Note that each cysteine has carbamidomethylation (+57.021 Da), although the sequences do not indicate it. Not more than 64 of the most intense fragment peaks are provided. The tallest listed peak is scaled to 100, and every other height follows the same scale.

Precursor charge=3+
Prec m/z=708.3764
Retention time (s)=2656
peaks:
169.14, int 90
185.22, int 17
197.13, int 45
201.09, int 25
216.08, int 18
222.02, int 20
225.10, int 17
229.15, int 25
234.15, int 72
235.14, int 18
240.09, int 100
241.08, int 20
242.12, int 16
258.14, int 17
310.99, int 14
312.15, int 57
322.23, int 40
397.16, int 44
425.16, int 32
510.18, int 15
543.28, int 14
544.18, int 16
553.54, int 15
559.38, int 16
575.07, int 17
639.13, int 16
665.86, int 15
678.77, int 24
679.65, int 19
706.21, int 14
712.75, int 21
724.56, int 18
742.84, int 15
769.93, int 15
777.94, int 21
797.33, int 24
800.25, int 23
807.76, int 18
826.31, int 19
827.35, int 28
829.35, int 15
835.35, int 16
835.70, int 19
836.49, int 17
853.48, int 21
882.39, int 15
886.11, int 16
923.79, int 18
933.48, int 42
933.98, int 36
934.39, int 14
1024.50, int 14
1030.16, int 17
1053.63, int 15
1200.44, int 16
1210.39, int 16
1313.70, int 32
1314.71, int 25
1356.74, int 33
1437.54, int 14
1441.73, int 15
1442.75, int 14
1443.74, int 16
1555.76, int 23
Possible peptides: {"EKPVDLQNFGLRTDIYSK": 0.99}
Explained intensity: 31%; Cleavages seen: 9 of 17; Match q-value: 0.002; Protein match: SWI/SNF complex subunit SMARCC1 (SMARCC1, Q92922); Residues: 591-608
Annotated peaks: 240.09 [b2-H2O] | 234.15 [y2] | 397.16 [y3] | 933.48 [y16^2] | 1313.70 [y11] | 1314.71 [y11+i] | 777.94 [y13^2] | 835.70 [y14^2] | 807.76 [b14^2] | 216.08 [y2-H2O] | 258.14 [b2] | 1441.73 [y12] | 882.39 [y7] | 510.18 [y4] | 1053.63 [b9-H2O] | 1442.75 [y12+i]

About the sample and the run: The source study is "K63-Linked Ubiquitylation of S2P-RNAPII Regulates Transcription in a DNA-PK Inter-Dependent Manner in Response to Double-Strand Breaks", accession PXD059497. This sample is of Homo sapiens origin. The sample: strain: U2OS; material: cell lysate immunoprecipitate; treatment: neocarzinostatin; time: 2 h; antibody: control IgG; extract: immunoprecipitation, on-bead digestion. Proteins were cut into peptides with trypsin. Instrument and fragmentation method: Orbitrap Fusion Lumos, HCD. Fragments were measured at unit resolution, so match them within 0.5 m/z.